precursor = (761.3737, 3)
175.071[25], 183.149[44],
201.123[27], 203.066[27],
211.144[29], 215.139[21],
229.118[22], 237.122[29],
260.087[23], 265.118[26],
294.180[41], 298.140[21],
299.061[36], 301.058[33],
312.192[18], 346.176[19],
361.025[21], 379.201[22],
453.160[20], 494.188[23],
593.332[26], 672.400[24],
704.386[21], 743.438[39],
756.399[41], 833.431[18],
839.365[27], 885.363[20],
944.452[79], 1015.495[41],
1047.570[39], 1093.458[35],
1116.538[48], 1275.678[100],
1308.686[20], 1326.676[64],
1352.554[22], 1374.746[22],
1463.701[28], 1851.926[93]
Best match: DGSYAVTYVPLTAGMYTLTMK (strong, 90%)
Modifications: none
Theoretical neutral mass: 2281.1010 Da
Matched intensity: 33%
Backbone bonds with an ion: 9 of 20
Measured neutral mass: 2281.099 Da
Residues the ladder does not order: D1-S3, Y4-A5, V6-V9, P10-L11, G14-M15, T17-L18, T19-K21
Peak identities:
m/z 260.09: b3
m/z 294.18: int. PLT-H2O
m/z 312.19: int. PLT
m/z 346.18: int. LTM
m/z 379.20: y3
m/z 494.19: b5
m/z 593.33: y5
m/z 756.40: y6
m/z 944.45: y8
m/z 1015.50: y9
m/z 1116.54: y10
m/z 1326.68: y12

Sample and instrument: Species of origin: Rattus norvegicus. Recorded for this sample: material: bone marrow mesenchymal stem cells (lysate); pull-down: IgG control; extract: immunoprecipitate. The digest was prepared with trypsin. What were the spectra measured on? Q Exactive. Processing: isotope clusters collapsed and converted to charge 1; other peaks left as measured.